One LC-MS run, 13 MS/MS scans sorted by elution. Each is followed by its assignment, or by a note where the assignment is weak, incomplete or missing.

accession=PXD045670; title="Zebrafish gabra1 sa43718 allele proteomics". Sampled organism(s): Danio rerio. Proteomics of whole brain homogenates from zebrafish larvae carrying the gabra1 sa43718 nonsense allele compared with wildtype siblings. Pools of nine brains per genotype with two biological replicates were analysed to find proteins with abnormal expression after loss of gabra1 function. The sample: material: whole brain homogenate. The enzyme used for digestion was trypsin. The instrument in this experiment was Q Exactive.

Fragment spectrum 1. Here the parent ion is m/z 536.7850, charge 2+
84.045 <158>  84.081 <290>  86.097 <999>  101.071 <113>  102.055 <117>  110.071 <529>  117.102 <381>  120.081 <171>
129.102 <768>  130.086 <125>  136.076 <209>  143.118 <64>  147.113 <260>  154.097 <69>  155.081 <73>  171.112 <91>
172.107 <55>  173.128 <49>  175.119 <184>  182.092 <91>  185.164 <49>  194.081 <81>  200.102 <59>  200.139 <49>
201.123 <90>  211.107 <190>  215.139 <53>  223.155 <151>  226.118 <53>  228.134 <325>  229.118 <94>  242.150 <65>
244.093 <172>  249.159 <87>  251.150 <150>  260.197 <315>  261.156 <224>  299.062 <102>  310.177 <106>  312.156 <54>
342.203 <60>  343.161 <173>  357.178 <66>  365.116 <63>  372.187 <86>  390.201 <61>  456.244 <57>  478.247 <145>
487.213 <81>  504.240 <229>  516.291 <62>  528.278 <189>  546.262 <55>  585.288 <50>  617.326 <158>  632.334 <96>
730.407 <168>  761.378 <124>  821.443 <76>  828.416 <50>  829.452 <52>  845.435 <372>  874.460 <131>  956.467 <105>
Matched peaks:
y1 147.11
y2 261.16
y3 390.20
y4 504.24
y5 617.33
y6 730.41
y7 845.44
b2 228.13
b3 343.16
b4 456.24
y1-H2O 129.10
y1-NH3 130.09
y3-H2O 372.19
y4-NH3 487.21
y7-NH3 828.42
y8-NH3 956.47
y8-H2O++ 478.25
b2-NH3 211.11
a2 200.14
internal DL-CO 201.12
internal DL 229.12
internal QD 244.09
internal DLL 342.20
internal QDL 357.18
imm(E-H2O) 84.05
imm(K-NH3) 84.08
imm(L/I) 86.10
imm(Q) 101.07
imm(E) 102.06
Call: VQDLLNENK
Reliability: high, 99%
Order not fixed by the main ion series: V1-Q2

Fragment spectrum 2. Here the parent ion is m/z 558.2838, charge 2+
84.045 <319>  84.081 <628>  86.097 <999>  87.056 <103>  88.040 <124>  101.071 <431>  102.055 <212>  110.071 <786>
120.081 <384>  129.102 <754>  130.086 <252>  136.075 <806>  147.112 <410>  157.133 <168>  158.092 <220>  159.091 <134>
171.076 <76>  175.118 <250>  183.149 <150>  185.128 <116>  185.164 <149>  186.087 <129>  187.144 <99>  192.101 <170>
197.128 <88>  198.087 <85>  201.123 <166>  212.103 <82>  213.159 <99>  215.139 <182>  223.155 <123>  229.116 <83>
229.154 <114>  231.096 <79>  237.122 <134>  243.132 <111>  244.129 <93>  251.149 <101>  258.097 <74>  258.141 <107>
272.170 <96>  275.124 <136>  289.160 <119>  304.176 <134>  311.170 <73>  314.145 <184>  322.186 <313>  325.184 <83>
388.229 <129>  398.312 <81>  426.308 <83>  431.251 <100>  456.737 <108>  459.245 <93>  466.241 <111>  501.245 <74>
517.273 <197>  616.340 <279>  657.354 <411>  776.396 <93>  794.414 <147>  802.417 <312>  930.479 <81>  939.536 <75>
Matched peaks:
y1 175.12
y3 289.16
y4 388.23
y5 517.27
y6 616.34
y7 802.42
y8 930.48
b2 186.09
b3 314.15
y8-H2O++ 456.74
a1 87.06
a2 158.09
imm(E-H2O) 84.05
imm(Q) 101.07
imm(E) 102.06
imm(W) 159.09
Call: NAQWVEVGGR
Reliability: high, 99%
Order not fixed by the main ion series: N1-A2

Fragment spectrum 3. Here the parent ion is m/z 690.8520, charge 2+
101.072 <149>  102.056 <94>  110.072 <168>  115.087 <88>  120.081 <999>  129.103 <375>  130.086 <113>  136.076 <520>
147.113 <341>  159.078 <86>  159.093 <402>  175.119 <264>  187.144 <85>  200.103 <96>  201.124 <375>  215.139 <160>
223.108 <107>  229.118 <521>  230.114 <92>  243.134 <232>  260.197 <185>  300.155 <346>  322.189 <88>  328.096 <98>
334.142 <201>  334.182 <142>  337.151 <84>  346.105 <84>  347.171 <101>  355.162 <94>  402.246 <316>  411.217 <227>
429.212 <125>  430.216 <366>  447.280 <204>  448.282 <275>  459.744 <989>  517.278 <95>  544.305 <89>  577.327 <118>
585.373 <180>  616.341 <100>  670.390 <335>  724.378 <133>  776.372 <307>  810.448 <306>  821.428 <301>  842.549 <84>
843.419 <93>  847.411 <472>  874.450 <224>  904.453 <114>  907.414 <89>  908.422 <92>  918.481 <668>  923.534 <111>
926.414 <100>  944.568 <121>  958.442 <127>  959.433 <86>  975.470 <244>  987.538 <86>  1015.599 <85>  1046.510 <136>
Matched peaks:
y1 175.12
y6++ 334.18
y7 724.38
y8 821.43
y8++ 411.22
y9 918.48
y9++ 459.74
b2 229.12
b3 300.16
a2 201.12
internal AYPP 429.21
imm(Y) 136.08
Call: DIAYPPGPPSNPR
Reliability: high, 99%
Order not fixed by the main ion series: D1-I2, P8-P12
Probable co-eluting peptide: ADFAQAC[+57.0215]VDAGVR (2+), giving b3 334.14, y4 402.25, y6 616.34, y7 776.37, y8 847.41, y9 975.47, y10 1046.51

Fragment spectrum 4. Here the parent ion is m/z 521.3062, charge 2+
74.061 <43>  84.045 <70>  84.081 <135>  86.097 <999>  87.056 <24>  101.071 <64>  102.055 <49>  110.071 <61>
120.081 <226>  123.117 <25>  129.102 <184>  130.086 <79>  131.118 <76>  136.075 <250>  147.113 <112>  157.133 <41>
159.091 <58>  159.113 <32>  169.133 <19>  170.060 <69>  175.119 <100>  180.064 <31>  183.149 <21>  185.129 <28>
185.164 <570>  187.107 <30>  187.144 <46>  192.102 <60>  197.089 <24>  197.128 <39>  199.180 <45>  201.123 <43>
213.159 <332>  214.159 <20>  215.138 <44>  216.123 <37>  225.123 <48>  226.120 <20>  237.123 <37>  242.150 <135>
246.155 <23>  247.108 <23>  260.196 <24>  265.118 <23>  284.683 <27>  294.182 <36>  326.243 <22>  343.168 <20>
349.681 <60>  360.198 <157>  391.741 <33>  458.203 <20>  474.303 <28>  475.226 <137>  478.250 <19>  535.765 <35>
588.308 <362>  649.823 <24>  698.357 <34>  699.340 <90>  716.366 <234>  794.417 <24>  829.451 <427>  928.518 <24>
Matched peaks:
y1 175.12
y2 246.16
y3 360.20
y4 475.23
y5 588.31
y6 716.37
y7 829.45
y8 928.52
b2 213.16
b3 326.24
y3-NH3 343.17
y4-NH3 458.20
y6-H2O 698.36
y6-NH3 699.34
y6-H2O++ 349.68
a2 185.16
internal LQ 242.15
imm(Q-NH3) 84.05
imm(L/I) 86.10
imm(N) 87.06
imm(Q) 101.07
Call: LVLQIDNAR
Reliability: medium, 80%
Other possibilities: IVLQIDNAR [very low, 20%]
These differ only by I and L, which have the same mass.

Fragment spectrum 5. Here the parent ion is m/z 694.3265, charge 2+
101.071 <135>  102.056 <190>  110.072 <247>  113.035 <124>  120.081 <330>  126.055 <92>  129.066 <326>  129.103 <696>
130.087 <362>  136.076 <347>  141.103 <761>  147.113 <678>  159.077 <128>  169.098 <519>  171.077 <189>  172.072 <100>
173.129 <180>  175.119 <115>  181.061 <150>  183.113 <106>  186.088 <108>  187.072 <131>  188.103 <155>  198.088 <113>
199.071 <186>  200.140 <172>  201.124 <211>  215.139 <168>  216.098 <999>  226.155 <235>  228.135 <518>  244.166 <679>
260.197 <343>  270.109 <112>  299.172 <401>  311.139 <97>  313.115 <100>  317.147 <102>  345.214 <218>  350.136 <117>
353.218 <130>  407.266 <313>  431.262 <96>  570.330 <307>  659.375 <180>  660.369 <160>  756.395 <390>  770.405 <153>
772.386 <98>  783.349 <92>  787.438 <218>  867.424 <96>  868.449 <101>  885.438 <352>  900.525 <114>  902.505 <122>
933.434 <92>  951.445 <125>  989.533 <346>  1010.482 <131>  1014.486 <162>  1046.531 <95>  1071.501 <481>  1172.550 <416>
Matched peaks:
y1 147.11
y2 260.20
y3 407.27
y4 570.33
y6 756.40
y7 885.44
y8 1014.49
y9 1071.50
y10 1172.55
b2 216.10
b3 317.15
y1-H2O 129.10
y1-NH3 130.09
y7-H2O 867.42
b2-H2O 198.09
b2-NH3 199.07
a2 188.10
internal GEY 350.14
imm(E) 102.06
imm(F) 120.08
imm(Y) 136.08
Call: TNTGEEGEYFLK
Reliability: fairly high, 90%
Order not fixed by the main ion series: T1-N2, G7-E8
Probable co-eluting peptide: APPPKEDESLNIQNSLTPK (3+), giving b2 169.10, y2 244.17, y3 345.21, y6 659.38, y7 787.44, b9 951.45

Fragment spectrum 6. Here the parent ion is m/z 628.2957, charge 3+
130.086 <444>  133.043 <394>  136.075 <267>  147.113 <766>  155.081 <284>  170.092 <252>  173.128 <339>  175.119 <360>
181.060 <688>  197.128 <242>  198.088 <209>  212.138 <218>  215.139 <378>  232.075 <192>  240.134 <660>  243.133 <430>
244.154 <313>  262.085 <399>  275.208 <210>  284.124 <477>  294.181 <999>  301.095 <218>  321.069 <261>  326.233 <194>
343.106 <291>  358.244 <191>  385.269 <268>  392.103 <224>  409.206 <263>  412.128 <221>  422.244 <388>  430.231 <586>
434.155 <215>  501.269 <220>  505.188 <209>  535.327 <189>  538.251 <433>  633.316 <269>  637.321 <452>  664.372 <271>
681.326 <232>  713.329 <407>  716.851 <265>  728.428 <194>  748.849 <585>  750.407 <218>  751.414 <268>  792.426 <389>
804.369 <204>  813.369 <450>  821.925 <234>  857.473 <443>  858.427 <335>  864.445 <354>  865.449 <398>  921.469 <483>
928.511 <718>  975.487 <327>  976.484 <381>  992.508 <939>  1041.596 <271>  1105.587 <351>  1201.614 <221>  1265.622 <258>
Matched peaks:
y1 147.11
y2 275.21
y3 422.24
y4 535.33
y5 664.37
y6 792.43
y7 921.47
y8 992.51
y9 1105.59
y10 1265.62
y10++ 633.32
y11++ 713.33
y12++ 748.85
y13++ 813.37
y1-NH3 130.09
y3-CH4SO 358.24
y6-CH4SO 728.43
y7-CH4SO 857.47
y8-CH4SO 928.51
y8-NH3 975.49
y9-CH4SO 1041.60
y12-CH4SO++ 716.85
y13-H2O++ 804.37
b3-H2O 240.13
internal AC[+57.0215]C[+57.0215] 392.10
internal C[+57.0215]C[+57.0215]L 434.16
internal AC[+57.0215]C[+57.0215]L 505.19
imm(C(cam)) 133.04
y8-NH3 iso1 976.48
Call: GSIEAC[+57.0215]C[+57.0215]LAEQEIM[+15.9949]KK
Reliability: high, 99%
Order not fixed by the main ion series: G1-I3
Probable co-eluting peptide: NM[+15.9949]QNLVEDFK (2+), giving b2 262.09, y2 294.18, y3 409.21, y4 538.25, y5 637.32, y6 750.41, y7 864.45

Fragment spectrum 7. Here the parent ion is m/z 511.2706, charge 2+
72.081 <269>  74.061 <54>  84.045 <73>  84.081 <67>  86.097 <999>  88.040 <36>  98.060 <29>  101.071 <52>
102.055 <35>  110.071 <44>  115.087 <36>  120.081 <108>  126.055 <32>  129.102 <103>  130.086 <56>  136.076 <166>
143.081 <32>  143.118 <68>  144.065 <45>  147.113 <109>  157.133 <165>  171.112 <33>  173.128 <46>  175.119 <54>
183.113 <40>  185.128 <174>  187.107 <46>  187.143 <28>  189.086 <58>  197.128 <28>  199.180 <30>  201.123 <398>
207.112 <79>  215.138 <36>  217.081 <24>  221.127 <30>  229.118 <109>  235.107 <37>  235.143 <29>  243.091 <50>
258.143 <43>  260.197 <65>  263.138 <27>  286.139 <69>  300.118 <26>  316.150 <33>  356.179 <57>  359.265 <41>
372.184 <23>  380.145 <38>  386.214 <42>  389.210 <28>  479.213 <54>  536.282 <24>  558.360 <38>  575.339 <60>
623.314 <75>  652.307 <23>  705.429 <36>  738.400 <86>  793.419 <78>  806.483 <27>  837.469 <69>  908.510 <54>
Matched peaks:
y1 147.11
y3 389.21
y4 536.28
y5 623.31
y7 793.42
b2 229.12
b3 286.14
y1-H2O 129.10
y1-NH3 130.09
y3-NH3 372.18
a1 88.04
a2 201.12
a3 258.14
internal LG-CO 143.12
internal LG 171.11
internal SF-CO 207.11
internal SF 235.11
imm(Q-NH3) 84.05
imm(K-NH3) 84.08
imm(L/I) 86.10
imm(Q) 101.07
imm(F) 120.08
Call: DLGLSFNQK
Reliability: high, 99%
Order not fixed by the main ion series: D1-L2, N7-Q8
Probable co-eluting peptide: IAVYTDVLK (2+), giving b2 185.13, y2 260.20, y3 359.27, y5 575.34, y6 738.40, y7 837.47, y8 908.51

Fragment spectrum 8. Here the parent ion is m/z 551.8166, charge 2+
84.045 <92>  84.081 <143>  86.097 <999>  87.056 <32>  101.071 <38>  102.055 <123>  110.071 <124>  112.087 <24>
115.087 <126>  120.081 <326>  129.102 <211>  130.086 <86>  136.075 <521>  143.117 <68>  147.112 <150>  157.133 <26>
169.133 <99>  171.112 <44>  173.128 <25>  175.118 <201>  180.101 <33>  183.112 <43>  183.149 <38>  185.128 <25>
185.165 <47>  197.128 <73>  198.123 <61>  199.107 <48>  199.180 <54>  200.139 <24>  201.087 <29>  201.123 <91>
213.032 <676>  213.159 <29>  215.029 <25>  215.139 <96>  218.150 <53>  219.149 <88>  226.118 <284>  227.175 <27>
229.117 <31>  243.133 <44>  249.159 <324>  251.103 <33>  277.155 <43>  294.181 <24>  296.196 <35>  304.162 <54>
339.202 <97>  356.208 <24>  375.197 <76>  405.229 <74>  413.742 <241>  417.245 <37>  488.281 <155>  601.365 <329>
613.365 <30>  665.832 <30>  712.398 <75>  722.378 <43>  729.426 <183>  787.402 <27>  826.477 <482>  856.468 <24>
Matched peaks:
y1 175.12
y2 304.16
y3 375.20
y4 488.28
y5 601.37
y6 729.43
y7 826.48
y7++ 413.74
b2 277.16
y6-NH3 712.40
y6-H2O++ 356.21
y7-NH3++ 405.23
a2 249.16
internal LA-CO 157.13
internal LA 185.13
internal PQ-CO 198.12
internal LL-CO 199.18
internal AE 201.09
internal PQ 226.12
internal LL 227.18
internal LPQ 339.20
imm(E-H2O) 84.05
imm(L/I) 86.10
imm(Q) 101.07
imm(E) 102.06
imm(R-NH3) 112.09
imm(Y) 136.08
Call: YLPQLLAER
Reliability: high, 99%
Order not fixed by the main ion series: Y1-L2

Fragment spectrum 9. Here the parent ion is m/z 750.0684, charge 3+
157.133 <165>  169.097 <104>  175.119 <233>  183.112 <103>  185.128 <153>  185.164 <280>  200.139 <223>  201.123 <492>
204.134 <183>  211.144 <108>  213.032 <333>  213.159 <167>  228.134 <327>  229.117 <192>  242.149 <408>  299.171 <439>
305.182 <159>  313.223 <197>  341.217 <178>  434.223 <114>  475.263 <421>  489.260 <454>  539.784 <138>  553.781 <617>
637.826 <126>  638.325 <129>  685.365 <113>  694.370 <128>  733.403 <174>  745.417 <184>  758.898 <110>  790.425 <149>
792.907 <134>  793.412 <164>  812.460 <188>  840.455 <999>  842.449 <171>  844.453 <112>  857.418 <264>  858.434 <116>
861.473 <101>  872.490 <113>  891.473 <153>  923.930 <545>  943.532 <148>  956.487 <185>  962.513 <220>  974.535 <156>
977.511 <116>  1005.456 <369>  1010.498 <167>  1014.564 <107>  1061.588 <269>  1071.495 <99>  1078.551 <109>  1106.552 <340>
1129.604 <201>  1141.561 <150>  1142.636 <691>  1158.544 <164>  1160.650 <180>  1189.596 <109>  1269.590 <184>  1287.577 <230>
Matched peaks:
y2 204.13
y3 305.18
y4 434.22
y7 733.40
y8 861.47
y11 1142.64
b8 840.46
b9 977.51
b9++ 489.26
b10 1106.55
b10++ 553.78
b12++ 637.83
b13++ 694.37
b13-H2O++ 685.37
b15-H2O++ 792.91
b16-H2O++ 842.45
a8 812.46
internal LGA 242.15
b12++ iso1 638.33
b15-H2O++ iso1 793.41
Call: RLEAELGAHEPAIQSVLETGK
Reliability: fairly high, 90%
Order not fixed by the main ion series: R1-A8, P11-A12, S15-L17, G20-K21

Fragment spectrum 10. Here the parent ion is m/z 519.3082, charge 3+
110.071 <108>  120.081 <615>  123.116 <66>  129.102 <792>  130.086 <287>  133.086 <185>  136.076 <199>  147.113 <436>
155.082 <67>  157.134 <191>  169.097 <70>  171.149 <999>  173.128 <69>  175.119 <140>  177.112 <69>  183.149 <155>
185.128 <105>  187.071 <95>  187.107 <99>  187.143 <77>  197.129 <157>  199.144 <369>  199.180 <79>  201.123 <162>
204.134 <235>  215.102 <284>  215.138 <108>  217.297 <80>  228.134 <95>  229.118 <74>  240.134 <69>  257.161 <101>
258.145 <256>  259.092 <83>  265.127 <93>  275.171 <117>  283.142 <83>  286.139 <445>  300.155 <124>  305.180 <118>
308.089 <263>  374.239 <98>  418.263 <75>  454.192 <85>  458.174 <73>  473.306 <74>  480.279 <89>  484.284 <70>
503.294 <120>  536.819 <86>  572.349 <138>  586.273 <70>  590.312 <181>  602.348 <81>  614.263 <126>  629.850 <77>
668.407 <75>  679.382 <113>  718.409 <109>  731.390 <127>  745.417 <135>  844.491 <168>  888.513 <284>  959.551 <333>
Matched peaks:
y1 147.11
y2 204.13
y3 305.18
y4 418.26
y6 590.31
y7 718.41
y9 888.51
y10 959.55
y10++ 480.28
y11++ 536.82
y12++ 572.35
y13++ 629.85
y14++ 679.38
b2 199.14
b5 484.28
b7 668.41
y1-H2O 129.10
y1-NH3 130.09
y2-NH3 187.11
y4-NH3++ 201.12
y5-H2O++ 258.15
a2 171.15
internal AL-CO 157.13
internal AL 185.13
internal DA 187.07
internal LT-CO 187.14
internal LT-H2O 197.13
internal VD 215.10
internal LT 215.14
internal DL 229.12
internal VDA 286.14
internal DAL 300.16
Call: VVVDALAGLKGDLTGK
Reliability: high, 99%
Order not fixed by the main ion series: G8-L9, G11-D12

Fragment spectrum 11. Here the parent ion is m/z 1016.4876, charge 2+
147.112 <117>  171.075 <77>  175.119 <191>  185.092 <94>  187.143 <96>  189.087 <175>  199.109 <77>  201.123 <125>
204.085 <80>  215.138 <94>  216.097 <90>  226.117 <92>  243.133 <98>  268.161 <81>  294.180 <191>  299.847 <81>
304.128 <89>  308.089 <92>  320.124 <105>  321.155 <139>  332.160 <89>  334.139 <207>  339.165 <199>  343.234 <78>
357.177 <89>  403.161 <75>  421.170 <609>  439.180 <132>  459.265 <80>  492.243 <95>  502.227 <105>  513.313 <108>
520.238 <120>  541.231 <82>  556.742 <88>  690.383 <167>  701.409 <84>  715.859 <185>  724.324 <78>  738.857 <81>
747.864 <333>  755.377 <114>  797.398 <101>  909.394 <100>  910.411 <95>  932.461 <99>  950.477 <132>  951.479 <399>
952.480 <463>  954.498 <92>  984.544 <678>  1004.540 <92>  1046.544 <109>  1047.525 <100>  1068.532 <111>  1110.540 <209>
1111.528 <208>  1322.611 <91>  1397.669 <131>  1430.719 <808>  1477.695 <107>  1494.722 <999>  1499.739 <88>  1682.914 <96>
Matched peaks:
y1 147.11
y2 294.18
y8 954.50
y9 1068.53
y12 1397.67
y13 1494.72
y13++ 747.86
y14++ 797.40
b2 189.09
b4 439.18
y6-CH4SO 690.38
y9-CH4SO 1004.54
y13-CH4SO 1430.72
y13-NH3 1477.70
y13-H2O++ 738.86
b2-H2O 171.08
b3-H2O 334.14
b4-H2O 421.17
b5-H2O 520.24
internal PSNQN 541.23
Call: TSYSVPSNQNSIM[+15.9949]AELFK
Reliability: fairly high, 90%
Order not fixed by the main ion series: T1-S2, Y3-S4, S7-Q9, S11-L16

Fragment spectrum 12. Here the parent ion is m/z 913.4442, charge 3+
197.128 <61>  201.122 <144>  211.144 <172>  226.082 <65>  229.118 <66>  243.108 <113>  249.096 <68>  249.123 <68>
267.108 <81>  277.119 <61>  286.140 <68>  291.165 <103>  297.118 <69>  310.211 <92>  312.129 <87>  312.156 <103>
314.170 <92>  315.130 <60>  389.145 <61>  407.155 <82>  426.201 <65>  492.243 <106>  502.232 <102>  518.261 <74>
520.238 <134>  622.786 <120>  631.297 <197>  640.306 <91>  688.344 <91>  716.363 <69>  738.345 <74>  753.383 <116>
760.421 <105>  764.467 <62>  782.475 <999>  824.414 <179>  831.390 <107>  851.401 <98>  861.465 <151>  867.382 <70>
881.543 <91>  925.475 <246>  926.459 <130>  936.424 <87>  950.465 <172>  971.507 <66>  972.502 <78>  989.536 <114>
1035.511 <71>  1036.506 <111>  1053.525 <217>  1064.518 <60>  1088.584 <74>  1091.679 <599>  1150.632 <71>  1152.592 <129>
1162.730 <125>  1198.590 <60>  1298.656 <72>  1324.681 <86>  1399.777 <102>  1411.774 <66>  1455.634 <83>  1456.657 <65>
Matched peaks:
y3 291.17
y7 753.38
y8 824.41
y9 925.48
y10 1053.53
y11 1152.59
b3 286.14
b5 520.24
b7 716.36
b8 831.39
y8-CH4SO 760.42
y9-CH4SO 861.47
y10-H2O 1035.51
y10-NH3 1036.51
y10-H2O++ 518.26
b5-H2O 502.23
b14-H2O 1455.63
a5 492.24
internal PVD 312.16
internal GDSF 407.16
internal VDPN 426.20
Call: IGDSFPVDPNNTESLVQTAM[+15.9949]TTLGSK
Reliability: fairly high, 90%
Order not fixed by the main ion series: I1-D3, S4-F5, P6-V7, P9-L15, M20-L23, G24-K26
Probable co-eluting peptide: QAHELSNAVNQSLLAAPLVPPQLTVK (3+), giving y7 782.48, b8 851.40, y8 881.54, b9 950.47, b10 1064.52, y10 1091.68

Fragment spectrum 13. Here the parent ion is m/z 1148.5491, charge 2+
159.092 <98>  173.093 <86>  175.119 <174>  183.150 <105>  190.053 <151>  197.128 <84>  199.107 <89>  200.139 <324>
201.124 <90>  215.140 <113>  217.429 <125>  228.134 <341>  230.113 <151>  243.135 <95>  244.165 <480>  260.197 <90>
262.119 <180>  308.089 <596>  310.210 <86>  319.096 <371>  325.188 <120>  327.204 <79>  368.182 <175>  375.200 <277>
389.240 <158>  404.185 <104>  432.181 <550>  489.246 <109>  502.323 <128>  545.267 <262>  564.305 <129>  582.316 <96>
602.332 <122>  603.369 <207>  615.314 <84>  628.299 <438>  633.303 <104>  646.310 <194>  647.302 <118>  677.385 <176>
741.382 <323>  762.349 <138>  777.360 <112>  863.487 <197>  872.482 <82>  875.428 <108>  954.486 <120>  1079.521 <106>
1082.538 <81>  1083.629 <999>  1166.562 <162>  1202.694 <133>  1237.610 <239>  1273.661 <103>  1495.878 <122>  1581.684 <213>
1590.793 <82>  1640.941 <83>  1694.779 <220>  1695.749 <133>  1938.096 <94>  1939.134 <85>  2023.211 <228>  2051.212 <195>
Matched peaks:
y2 260.20
y3 389.24
y5 633.30
y6 762.35
y7 875.43
y9 1079.52
y10 1166.56
y11 1237.61
y14 1581.68
y15 1694.78
b2 228.13
b3 375.20
b4 489.25
b5 602.33
y19-H2O++ 1082.54
a2 200.14
Call: NIFNILDNDASGFIEEDELK
Reliability: high, 99%
Order not fixed by the main ion series: N1-I2, D7-D9, G12-F13, E16-D17, L19-K20